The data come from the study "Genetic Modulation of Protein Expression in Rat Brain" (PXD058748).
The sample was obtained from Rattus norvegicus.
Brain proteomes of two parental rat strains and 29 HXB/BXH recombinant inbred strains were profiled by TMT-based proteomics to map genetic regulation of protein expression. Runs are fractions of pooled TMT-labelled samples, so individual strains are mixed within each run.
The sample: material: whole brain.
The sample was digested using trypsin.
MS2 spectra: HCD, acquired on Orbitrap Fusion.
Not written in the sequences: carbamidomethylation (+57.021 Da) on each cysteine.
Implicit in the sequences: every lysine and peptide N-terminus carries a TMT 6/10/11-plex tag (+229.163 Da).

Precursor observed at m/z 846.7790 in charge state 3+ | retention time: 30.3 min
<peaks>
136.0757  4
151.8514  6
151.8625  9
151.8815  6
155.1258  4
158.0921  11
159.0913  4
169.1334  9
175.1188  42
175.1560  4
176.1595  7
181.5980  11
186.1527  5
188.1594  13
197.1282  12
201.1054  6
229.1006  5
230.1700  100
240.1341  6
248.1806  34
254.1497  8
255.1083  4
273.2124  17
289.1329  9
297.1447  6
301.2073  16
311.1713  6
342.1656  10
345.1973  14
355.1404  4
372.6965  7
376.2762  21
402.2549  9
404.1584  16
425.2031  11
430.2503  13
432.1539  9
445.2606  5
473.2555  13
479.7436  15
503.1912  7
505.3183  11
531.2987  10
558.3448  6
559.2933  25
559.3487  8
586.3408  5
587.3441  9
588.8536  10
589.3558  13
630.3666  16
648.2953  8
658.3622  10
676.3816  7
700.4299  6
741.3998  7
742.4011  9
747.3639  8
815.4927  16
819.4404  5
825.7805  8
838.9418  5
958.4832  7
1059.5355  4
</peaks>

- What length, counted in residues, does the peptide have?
  16 residues.

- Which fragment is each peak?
  376.2762 → y1
505.3183 → y2
819.4404 → y5
588.8536 → y6^2
301.2073 → b1
430.2503 → b2
559.2933 → b3
658.3622 → b4
741.3998 → b5-CH4SO
273.2124 → a1
402.2549 → a2
531.2987 → a3
630.3666 → a4
230.1700 → intact tag
589.3558 → y6^2 M+1

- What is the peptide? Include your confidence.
  AEEVM[Oxidation]LAEEDKNAEEK [0.99]

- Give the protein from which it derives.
  Voltage-dependent N-type calcium channel subunit alpha-1B (Cacna1b, Q02294), residues 395 to 410; it is shared, with other genes numbering 1.

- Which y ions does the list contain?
  y1, y2, y5 and y6.

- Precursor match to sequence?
  Calc. m/z 846.7786, error +0.5 ppm.